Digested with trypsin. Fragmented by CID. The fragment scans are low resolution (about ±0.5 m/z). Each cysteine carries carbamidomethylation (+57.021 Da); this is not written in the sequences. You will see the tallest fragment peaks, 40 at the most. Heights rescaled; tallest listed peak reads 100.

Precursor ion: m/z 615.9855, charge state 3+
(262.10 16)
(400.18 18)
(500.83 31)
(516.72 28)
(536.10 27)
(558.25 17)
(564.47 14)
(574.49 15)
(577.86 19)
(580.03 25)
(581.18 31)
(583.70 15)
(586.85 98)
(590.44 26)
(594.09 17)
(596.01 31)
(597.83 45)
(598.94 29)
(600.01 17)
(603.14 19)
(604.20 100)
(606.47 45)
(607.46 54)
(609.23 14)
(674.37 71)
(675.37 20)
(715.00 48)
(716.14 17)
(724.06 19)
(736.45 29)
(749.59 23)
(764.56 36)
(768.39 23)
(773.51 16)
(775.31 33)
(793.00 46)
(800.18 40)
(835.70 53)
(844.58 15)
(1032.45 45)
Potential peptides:
1. ASAAVETVEAAATGELLDK [good]
Modified residues: none
Molecular formula: C78H132N20O31
Precursor mass error: -1.1 ppm
Cleavages seen: 9 of 18
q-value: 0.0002
Observed mass: 1844.935 Da
Matched peaks:
(262.10 16) = y2
(400.18 18) = b5
(500.83 31) = b11(2+)
(516.72 28) = n/a
(536.10 27) = b12(2+)
(558.25 17) = n/a
(564.47 14) = n/a
(574.49 15) = n/a
(577.86 19) = b13-18(2+)
(580.03 25) = n/a
(581.18 31) = n/a
(583.70 15) = n/a
(586.85 98) = b13(2+)
(590.44 26) = n/a
(594.09 17) = n/a
(596.01 31) = n/a
(597.83 45) = n/a
(598.94 29) = n/a
(600.01 17) = n/a
(603.14 19) = n/a
(604.20 100) = n/a
(606.47 45) = b14-18(2+)
(607.46 54) = n/a
(609.23 14) = y12(2+)
(674.37 71) = y6
(675.37 20) = y6 13C
(715.00 48) = n/a
(716.14 17) = n/a
(724.06 19) = y14(2+)
(736.45 29) = b16(2+)
(749.59 23) = n/a
(764.56 36) = n/a
(768.39 23) = n/a
(773.51 16) = y15(2+)
(775.31 33) = y7
(793.00 46) = b17(2+)
(800.18 40) = n/a
(835.70 53) = n/a
(844.58 15) = y17(2+)
(1032.45 45) = n/a